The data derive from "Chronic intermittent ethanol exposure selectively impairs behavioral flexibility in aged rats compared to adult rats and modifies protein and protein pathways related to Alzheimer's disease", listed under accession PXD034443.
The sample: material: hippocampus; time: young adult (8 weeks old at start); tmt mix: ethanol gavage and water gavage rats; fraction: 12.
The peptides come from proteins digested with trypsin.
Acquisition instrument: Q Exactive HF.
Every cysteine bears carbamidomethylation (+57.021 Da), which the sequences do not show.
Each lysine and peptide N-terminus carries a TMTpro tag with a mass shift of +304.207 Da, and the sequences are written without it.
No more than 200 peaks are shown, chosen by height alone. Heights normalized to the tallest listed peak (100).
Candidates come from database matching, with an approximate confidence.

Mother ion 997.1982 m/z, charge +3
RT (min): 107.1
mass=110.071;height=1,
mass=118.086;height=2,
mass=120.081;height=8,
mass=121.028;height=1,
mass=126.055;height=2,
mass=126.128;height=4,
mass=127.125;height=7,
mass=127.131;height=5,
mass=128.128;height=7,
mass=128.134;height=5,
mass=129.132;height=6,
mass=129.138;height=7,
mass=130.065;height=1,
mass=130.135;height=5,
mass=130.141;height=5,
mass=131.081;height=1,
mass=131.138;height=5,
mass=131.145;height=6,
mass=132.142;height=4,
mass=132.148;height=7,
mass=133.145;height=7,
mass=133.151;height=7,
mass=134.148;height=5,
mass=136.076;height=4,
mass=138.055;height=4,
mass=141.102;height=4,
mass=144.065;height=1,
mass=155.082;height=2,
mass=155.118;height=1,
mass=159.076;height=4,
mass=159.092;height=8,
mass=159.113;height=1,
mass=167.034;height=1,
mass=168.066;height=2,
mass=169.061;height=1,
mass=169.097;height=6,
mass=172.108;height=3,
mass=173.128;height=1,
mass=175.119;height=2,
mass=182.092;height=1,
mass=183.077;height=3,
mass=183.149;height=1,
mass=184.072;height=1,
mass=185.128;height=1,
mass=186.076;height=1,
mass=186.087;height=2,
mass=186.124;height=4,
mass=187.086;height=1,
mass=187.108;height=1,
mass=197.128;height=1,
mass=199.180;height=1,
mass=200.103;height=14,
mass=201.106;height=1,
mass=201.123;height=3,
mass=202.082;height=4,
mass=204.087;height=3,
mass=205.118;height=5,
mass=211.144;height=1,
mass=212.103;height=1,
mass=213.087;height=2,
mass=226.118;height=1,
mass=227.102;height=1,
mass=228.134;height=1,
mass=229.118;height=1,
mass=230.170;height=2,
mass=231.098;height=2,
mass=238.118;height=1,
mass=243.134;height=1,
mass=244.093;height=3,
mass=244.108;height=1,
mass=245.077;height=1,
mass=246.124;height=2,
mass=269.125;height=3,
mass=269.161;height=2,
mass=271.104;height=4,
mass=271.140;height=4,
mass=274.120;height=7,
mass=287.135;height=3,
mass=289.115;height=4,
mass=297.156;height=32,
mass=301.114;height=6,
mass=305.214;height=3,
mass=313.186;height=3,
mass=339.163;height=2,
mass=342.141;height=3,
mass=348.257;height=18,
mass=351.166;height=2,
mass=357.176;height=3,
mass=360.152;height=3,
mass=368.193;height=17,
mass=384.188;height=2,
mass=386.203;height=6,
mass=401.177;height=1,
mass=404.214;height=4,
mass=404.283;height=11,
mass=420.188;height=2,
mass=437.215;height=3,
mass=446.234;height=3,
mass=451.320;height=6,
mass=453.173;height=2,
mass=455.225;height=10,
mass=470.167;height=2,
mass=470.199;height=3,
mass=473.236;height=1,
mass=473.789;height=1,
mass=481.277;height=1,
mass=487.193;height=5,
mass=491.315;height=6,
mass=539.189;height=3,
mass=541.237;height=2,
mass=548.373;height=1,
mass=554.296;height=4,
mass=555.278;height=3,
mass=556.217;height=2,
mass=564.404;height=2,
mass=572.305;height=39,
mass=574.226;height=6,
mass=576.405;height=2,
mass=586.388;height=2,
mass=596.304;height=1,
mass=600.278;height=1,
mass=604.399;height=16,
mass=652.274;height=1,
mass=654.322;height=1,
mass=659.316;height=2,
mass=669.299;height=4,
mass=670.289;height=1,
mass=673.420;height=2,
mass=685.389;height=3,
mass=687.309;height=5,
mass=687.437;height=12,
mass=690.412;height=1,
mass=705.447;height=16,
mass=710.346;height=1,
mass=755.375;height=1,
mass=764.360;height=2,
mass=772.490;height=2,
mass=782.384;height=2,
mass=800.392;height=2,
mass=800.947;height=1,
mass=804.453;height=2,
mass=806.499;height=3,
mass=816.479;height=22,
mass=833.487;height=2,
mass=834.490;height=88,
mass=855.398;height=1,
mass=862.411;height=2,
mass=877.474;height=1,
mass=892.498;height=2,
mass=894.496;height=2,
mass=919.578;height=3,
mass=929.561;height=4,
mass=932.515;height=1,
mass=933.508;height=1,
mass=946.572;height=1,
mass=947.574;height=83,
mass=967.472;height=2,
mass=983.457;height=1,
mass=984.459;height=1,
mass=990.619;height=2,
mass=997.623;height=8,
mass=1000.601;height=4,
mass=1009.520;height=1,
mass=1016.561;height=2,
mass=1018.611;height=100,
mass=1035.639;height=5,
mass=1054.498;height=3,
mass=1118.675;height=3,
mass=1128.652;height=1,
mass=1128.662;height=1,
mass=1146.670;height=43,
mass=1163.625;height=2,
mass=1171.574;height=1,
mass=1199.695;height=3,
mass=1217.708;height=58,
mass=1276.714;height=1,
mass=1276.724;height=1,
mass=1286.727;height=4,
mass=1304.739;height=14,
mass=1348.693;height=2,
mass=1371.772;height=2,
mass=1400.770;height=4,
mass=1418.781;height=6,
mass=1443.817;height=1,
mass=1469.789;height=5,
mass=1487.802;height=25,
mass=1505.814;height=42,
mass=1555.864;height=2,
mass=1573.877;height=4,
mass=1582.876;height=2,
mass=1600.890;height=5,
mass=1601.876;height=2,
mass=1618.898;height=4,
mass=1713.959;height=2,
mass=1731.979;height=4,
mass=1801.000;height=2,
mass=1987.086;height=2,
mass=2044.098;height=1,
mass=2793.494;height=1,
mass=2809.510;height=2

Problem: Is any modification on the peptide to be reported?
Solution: Modifications to report: none.

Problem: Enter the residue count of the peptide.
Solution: It contains 26 residues.

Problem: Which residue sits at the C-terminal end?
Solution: V (valine).

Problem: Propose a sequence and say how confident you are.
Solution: VSITELAQASNSLISWGQDLPAQASV [secure]

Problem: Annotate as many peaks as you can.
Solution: 118.086 y1 +V; 205.118 y2 +S; 404.214 y4 +QA; 572.305 y6 +PA; 685.389 y7 +L; 1171.574 y11; 404.283 b1 +V; 491.315 b2 +S; 604.399 b3 +I; 705.447 b4 +T; 834.490 b5 +E; 947.574 b6 +L; 1018.611 b7 +A; 1146.670 b8 +Q; 1217.708 b9 +A; 1304.739 b10 +S; 1418.781 b11 +N; 1505.814 b12 +S; 1618.898 b13 +L; 1731.979 b14 +I; 187.108 y2-H2O; 386.203 y4-H2O; 554.296 y6-H2O; 555.278 y6-NH3; 586.388 b3-H2O; 687.437 b4-H2O; 816.479 b5-H2O; 929.561 b6-H2O; 1000.601 b7-H2O; 1128.662 b8-H2O; 1199.695 b9-H2O; 1286.727 b10-H2O; 1400.770 b11-H2O; 1487.802 b12-H2O; 1600.890 b13-H2O; 1713.959 b14-H2O; 1801.000 b15-H2O; 1987.086 b16-H2O; 2044.098 b17-H2O; 576.405 a3; 806.499 a5; 919.578 a6; 990.619 a7; 1118.675 a8; 131.081 AS-CO internal; 141.102 PA-CO internal; 159.076 AS internal; 169.097 PA internal; 172.108 AQ-CO internal; 173.128 SI-CO internal; 183.149 LP-CO internal; 184.072 SN-H2O internal; 185.128 LA internal; 186.087 GQ internal; 200.103 AQ internal; 201.123 SI internal; 202.082 SN internal; 211.144 LP internal; 213.087 TE-H2O internal; 229.118 DL internal; 231.098 TE internal; 243.134 EL internal; 244.093 QD internal; 244.108 WG internal; 246.124 SW-CO internal; 269.125 QAS-H2O internal; 271.104 SNS-H2O internal; 271.140 AQA internal; 274.120 SW internal; 287.135 QAS internal; 289.115 SNS internal; 297.156 PAQ internal; 301.114 GQD internal; 313.186 LAQ internal; 357.176 QDL internal; 360.152 ASNS internal; 368.193 PAQA internal; 401.177 QASN internal; 455.225 PAQAS internal; 487.193 WGQD internal; 159.092 imm W; 305.214 whole tag; 126.128 reporter; 127.125 reporter; 127.131 reporter; 128.128 reporter; 128.134 reporter; 129.132 reporter; 129.138 reporter; 130.135 reporter; 130.141 reporter; 131.138 reporter; 131.145 reporter; 132.142 reporter; 132.148 reporter; 133.145 reporter; 133.151 reporter; 134.148 reporter; 201.106 AQ internal M+1